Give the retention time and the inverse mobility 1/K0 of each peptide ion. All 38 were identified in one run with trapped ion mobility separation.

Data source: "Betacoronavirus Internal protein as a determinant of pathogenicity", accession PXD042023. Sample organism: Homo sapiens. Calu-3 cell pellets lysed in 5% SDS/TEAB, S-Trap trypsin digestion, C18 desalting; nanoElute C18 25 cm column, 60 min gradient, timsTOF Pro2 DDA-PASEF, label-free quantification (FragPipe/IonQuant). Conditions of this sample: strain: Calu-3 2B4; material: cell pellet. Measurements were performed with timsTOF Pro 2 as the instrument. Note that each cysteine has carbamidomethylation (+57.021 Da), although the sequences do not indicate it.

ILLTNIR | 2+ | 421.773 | 25.4 min | 0.793
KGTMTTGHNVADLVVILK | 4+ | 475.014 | 37.1 min | 0.786
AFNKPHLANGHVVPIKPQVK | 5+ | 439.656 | 21.2 min | 0.810
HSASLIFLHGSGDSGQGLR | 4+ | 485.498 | 28.8 min | 0.817
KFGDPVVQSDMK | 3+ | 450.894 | 22.7 min | 0.800
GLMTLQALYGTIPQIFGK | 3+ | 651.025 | 55.7 min | 0.947
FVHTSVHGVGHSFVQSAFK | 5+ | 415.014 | 25.6 min | 0.817
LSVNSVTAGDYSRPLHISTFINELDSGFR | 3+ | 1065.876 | 49.1 min | 1.174
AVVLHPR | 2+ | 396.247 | 8.8 min | 0.775
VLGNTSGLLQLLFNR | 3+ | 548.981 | 53.8 min | 0.848
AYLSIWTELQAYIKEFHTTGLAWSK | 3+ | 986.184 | 55.5 min | 1.154
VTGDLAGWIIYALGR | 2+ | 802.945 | 55.8 min | 1.050
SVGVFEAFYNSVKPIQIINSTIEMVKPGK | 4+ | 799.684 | 54.8 min | 1.049
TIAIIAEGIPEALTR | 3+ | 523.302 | 47.3 min | 0.878
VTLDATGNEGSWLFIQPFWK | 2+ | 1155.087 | 55.0 min | 1.276
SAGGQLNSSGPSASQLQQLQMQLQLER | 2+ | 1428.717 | 44.3 min | 1.391
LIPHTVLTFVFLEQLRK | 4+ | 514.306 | 47.9 min | 0.835
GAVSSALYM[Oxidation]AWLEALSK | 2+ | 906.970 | 53.0 min | 1.129
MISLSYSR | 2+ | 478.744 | 27.8 min | 0.832
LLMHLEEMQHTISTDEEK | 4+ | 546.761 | 34.8 min | 0.889
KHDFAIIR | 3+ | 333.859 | 15.4 min | 0.709
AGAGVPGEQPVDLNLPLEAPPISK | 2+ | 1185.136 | 47.1 min | 1.271
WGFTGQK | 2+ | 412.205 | 21.7 min | 0.755
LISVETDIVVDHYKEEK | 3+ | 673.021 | 33.9 min | 0.937
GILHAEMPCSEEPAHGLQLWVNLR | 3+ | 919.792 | 43.8 min | 1.058
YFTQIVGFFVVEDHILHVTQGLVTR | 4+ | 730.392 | 55.7 min | 0.938
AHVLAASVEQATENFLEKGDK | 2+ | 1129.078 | 39.9 min | 1.366
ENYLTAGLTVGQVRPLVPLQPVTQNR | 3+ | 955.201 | 47.2 min | 1.110
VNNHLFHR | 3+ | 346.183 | 8.4 min | 0.684
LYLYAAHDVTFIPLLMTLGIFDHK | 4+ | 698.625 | 57.4 min | 0.968
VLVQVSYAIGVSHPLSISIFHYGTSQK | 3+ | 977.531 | 46.8 min | 1.177
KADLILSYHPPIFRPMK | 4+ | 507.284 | 37.2 min | 0.846
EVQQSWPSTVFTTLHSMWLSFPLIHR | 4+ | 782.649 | 57.1 min | 1.004
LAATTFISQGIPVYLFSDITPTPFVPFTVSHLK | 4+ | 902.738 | 57.9 min | 1.044
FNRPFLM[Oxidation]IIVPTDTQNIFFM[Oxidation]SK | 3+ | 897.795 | 50.9 min | 1.007
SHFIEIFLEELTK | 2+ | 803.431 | 52.0 min | 1.068
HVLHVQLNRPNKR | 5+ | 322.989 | 10.8 min | 0.682
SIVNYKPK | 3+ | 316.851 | 13.3 min | 0.696